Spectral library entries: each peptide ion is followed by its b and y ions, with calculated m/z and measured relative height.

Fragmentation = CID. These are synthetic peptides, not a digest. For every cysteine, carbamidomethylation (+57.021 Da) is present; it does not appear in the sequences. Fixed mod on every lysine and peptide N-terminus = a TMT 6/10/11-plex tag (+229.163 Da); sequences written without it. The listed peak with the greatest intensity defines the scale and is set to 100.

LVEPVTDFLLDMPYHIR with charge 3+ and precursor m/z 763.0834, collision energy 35
685.378 (rel. 100) y5
931.445 (rel. 73) y7
983.561 (rel. 66) b7
816.419 (rel. 45) y6
1044.530 (rel. 45) y8
571.365 (rel. 41) b3
1130.630 (rel. 34) b8
1000.524 (rel. 26) b15^2
408.713 (rel. 24) y6^2
1057.066 (rel. 23) b16^2
425.262 (rel. 16) y3
522.768 (rel. 16) y8^2
868.534 (rel. 16) b6
767.486 (rel. 15) b5
652.845 (rel. 14) y10^2
858.943 (rel. 13) y14^2
343.254 (rel. 12) b1
668.418 (rel. 12) b4
1157.614 (rel. 12) y9
1243.714 (rel. 12) b9
1471.825 (rel. 12) b11
442.323 (rel. 11) b2
579.310 (rel. 11) y9^2
710.358 (rel. 10) y11^2
588.325 (rel. 8) y4
288.203 (rel. 6) y2
466.226 (rel. 5) y7^2
972.998 (rel. 4) y16^2
923.464 (rel. 3) y15^2
810.416 (rel. 2) y13^2
1304.682 (rel. 2) y10
1356.798 (rel. 2) b10
294.666 (rel. 1) y4^2

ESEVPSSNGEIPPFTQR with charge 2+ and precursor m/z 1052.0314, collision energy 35
745.399 (rel. 100) y6
1429.707 (rel. 99) y13
575.287 (rel. 73) b3
1358.664 (rel. 65) b11
674.356 (rel. 56) b4
1245.580 (rel. 47) b10
858.483 (rel. 28) y7
987.526 (rel. 19) y8
1528.775 (rel. 15) y14
359.213 (rel. 11) b1
446.245 (rel. 11) b2
648.346 (rel. 7) y5
1744.850 (rel. 7) y16
1158.590 (rel. 4) y10
1332.654 (rel. 4) y12
771.409 (rel. 3) b5
945.473 (rel. 3) b7
1044.547 (rel. 3) y9
1116.537 (rel. 3) b9
404.225 (rel. 2) y3
666.831 (rel. 2) y12^2
1059.516 (rel. 2) b8
1455.716 (rel. 2) b12
1657.818 (rel. 2) y15
1928.944 (rel. 2) b16
551.294 (rel. 1) y4
1699.838 (rel. 1) b14

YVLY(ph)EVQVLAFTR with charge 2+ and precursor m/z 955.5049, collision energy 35
933.552 (rel. 100) y8
1418.708 (rel. 33) y11
492.302 (rel. 29) b2
393.234 (rel. 27) b1
977.458 (rel. 25) b5
1517.776 (rel. 22) y12
834.483 (rel. 21) y7
848.416 (rel. 20) b4
1303.654 (rel. 20) b8
607.356 (rel. 17) y5
706.425 (rel. 17) y6
1204.585 (rel. 17) b7
605.386 (rel. 15) b3
1062.594 (rel. 15) y9
1076.527 (rel. 15) b6
1416.738 (rel. 13) b9
494.272 (rel. 12) y4
1305.624 (rel. 11) y10
1487.775 (rel. 9) b10
423.235 (rel. 7) y3
1735.891 (rel. 6) b12
531.801 (rel. 4) y9^2
759.392 (rel. 4) y12^2
353.716 (rel. 1) y6^2
467.279 (rel. 1) y8^2

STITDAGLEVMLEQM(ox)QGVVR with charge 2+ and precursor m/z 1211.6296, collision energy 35
747.409 (rel. 100) b5
1675.851 (rel. 36) y15
1117.594 (rel. 32) b9
988.551 (rel. 22) b8
818.446 (rel. 18) b6
875.467 (rel. 15) b7
1216.662 (rel. 15) b10
1434.708 (rel. 14) y12
1305.665 (rel. 13) y11
1347.703 (rel. 13) b11
1589.829 (rel. 13) b13
1460.787 (rel. 12) b12
531.334 (rel. 11) b3
632.382 (rel. 10) b4
833.430 (rel. 9) y7
962.472 (rel. 9) y8
1604.813 (rel. 9) y14
1075.556 (rel. 8) y9
1891.925 (rel. 8) y17
418.250 (rel. 6) b2
558.336 (rel. 5) y5
1717.888 (rel. 5) b14
1547.792 (rel. 4) y13
1790.878 (rel. 4) y16
802.910 (rel. 3) y14^2
946.466 (rel. 3) y17^2
430.277 (rel. 2) y4
705.371 (rel. 2) y6
774.400 (rel. 2) y13^2
1053.532 (rel. 2) y19^2
717.858 (rel. 1) y12^2

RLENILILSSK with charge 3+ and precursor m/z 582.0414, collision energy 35
541.350 (rel. 100) b7^2
597.892 (rel. 85) b8^2
550.340 (rel. 81) y3
484.808 (rel. 65) b6^2
663.424 (rel. 50) y4
463.308 (rel. 36) y2
641.408 (rel. 24) b9^2
428.266 (rel. 18) b5^2
776.508 (rel. 18) y5
376.276 (rel. 15) y1
968.609 (rel. 12) b6
1081.693 (rel. 9) b7
371.724 (rel. 6) b4^2
855.525 (rel. 5) b5
314.703 (rel. 4) b3^2
684.924 (rel. 3) b10^2
332.216 (rel. 2) y4^2
628.398 (rel. 2) b3
889.592 (rel. 2) y6
445.300 (rel. 1) y6^2
742.441 (rel. 1) b4

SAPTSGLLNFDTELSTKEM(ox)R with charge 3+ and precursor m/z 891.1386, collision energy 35
1111.109 (rel. 100) b17^2
1175.631 (rel. 100) b18^2
670.358 (rel. 67) y9^2
843.477 (rel. 67) b7
858.427 (rel. 67) y12^2
1142.588 (rel. 67) y18^2
1332.700 (rel. 67) b11
388.239 (rel. 33) b2
956.561 (rel. 33) b8
1217.673 (rel. 33) b10

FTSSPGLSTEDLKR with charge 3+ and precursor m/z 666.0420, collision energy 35
919.509 (rel. 100) b7
323.234 (rel. 51) y3^2
911.504 (rel. 43) b13^2
810.444 (rel. 33) y13^2
652.350 (rel. 28) b4
645.461 (rel. 27) y3
806.425 (rel. 22) b6
380.748 (rel. 18) y4^2
760.488 (rel. 15) y4
1351.658 (rel. 15) b11
672.888 (rel. 14) y10^2
716.404 (rel. 13) y11^2
377.239 (rel. 11) b1
759.920 (rel. 11) y12^2
565.318 (rel. 8) b3
889.530 (rel. 8) y5
1077.610 (rel. 8) y7
478.286 (rel. 6) b2
539.309 (rel. 6) y7^2
624.361 (rel. 6) y9^2
1236.631 (rel. 6) b10
445.269 (rel. 5) y5^2
595.851 (rel. 5) y8^2
1006.541 (rel. 5) b8
1344.768 (rel. 5) y10
495.793 (rel. 4) y6^2
990.578 (rel. 4) y6
532.377 (rel. 3) y2
266.692 (rel. 1) y2^2
749.403 (rel. 1) b5
1107.588 (rel. 1) b9
1190.694 (rel. 1) y8
1464.742 (rel. 1) b12

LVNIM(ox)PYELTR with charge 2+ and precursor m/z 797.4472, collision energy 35
669.450 (rel. 100) b4
778.409 (rel. 93) y6
816.485 (rel. 85) b5
343.254 (rel. 78) b1
1251.640 (rel. 72) y10
442.323 (rel. 71) b2
556.366 (rel. 64) b3
1152.572 (rel. 60) y9
389.251 (rel. 49) y3
925.445 (rel. 47) y7
1205.644 (rel. 47) b8
1038.529 (rel. 22) y8
1318.728 (rel. 18) b9
1419.776 (rel. 18) b10
1076.601 (rel. 12) b7
518.293 (rel. 6) y4
681.357 (rel. 5) y5
276.167 (rel. 4) y2
913.538 (rel. 1) b6

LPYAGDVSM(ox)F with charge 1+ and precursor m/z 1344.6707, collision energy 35
846.456 (rel. 100) b6
1002.424 (rel. 83) y9
945.524 (rel. 49) b7
1032.556 (rel. 28) b8
1179.592 (rel. 20) b9
603.370 (rel. 17) b3
674.407 (rel. 15) b4
731.429 (rel. 6) b5
742.308 (rel. 3) y7
671.271 (rel. 1) y6
905.371 (rel. 1) y8

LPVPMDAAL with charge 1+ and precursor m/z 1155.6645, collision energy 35
882.496 (rel. 100) b6
1024.570 (rel. 38) b8
539.375 (rel. 33) b3
617.296 (rel. 30) y6
813.417 (rel. 30) y8
953.533 (rel. 20) b7
767.469 (rel. 7) b5
343.254 (rel. 6) b1
440.307 (rel. 4) b2

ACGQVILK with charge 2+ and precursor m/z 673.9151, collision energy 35
646.318 (rel. 100) b4
745.386 (rel. 12) b5
376.276 (rel. 11) y1
489.360 (rel. 11) y2
858.471 (rel. 11) b6
602.444 (rel. 10) y3
971.555 (rel. 8) b7
1046.623 (rel. 6) y7
886.592 (rel. 5) y6
701.512 (rel. 4) y4
301.207 (rel. 3) b1
461.238 (rel. 3) b2
518.259 (rel. 2) b3
829.571 (rel. 2) y5

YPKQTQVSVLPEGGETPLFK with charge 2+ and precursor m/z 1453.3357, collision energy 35
1303.710 (rel. 100) y10
1602.894 (rel. 78) y13
733.481 (rel. 32) y4
1257.223 (rel. 30) y19^2
1489.878 (rel. 27) b9
1077.614 (rel. 26) y8
1416.794 (rel. 24) y11
1204.709 (rel. 19) b6
1390.809 (rel. 14) b8
834.529 (rel. 12) y5
1829.057 (rel. 11) b12
1830.021 (rel. 8) y15
523.344 (rel. 7) y2
975.603 (rel. 7) b4
1076.651 (rel. 6) b5
1701.962 (rel. 6) y14
847.544 (rel. 5) b3
1020.593 (rel. 5) y7
1515.862 (rel. 5) y12
801.985 (rel. 4) b10^2
1206.657 (rel. 4) y9
1931.069 (rel. 3) y16
963.571 (rel. 2) y6
1036.575 (rel. 2) b15^2
1087.099 (rel. 2) b16^2
1886.079 (rel. 2) b13
636.428 (rel. 1) y3
1192.167 (rel. 1) b18^2
1265.702 (rel. 1) b19^2
1943.100 (rel. 1) b14

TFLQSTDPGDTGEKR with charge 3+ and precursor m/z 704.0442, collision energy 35
544.799 (rel. 100) y8^2
1022.536 (rel. 33) b7
410.248 (rel. 19) y5^2
266.692 (rel. 3) y2^2
532.377 (rel. 2) y2
591.370 (rel. 2) b3
719.429 (rel. 2) b4
1291.637 (rel. 2) b10
467.761 (rel. 1) y6^2
890.457 (rel. 1) y14^2
1088.590 (rel. 1) y8

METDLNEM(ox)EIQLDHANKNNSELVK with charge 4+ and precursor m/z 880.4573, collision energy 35
856.496 (rel. 100) y11^2
914.010 (rel. 80) y12^2
970.552 (rel. 70) y13^2
787.967 (rel. 60) y10^2
1034.581 (rel. 60) y14^2
706.328 (rel. 50) b4
819.412 (rel. 50) b5
938.500 (rel. 50) y20^3
727.751 (rel. 40) y15^3
752.448 (rel. 40) y9^2
571.333 (rel. 30) y11^3
862.791 (rel. 30) y18^3
933.455 (rel. 30) b6
934.786 (rel. 30) b20^3
977.800 (rel. 30) b21^3
1015.495 (rel. 30) b22^3
1062.497 (rel. 30) b7
376.276 (rel. 20) y1
588.428 (rel. 20) y3
690.057 (rel. 20) y14^3
695.427 (rel. 20) y8^2
770.765 (rel. 20) y16^3
804.503 (rel. 20) y5
829.747 (rel. 20) b17^3
905.775 (rel. 20) b19^3
972.948 (rel. 20) b14^2
976.843 (rel. 20) y21^3
1010.525 (rel. 20) y22^3
1032.589 (rel. 20) y7
1048.518 (rel. 20) b23^3
1091.123 (rel. 20) y15^2
1338.575 (rel. 20) b9
361.211 (rel. 10) b1
475.344 (rel. 10) y2
490.253 (rel. 10) b2
647.370 (rel. 10) y13^3
717.471 (rel. 10) y4
867.761 (rel. 10) b18^3
918.546 (rel. 10) y6
1008.466 (rel. 10) b15^2
1053.540 (rel. 10) y23^3
1155.645 (rel. 10) y16^2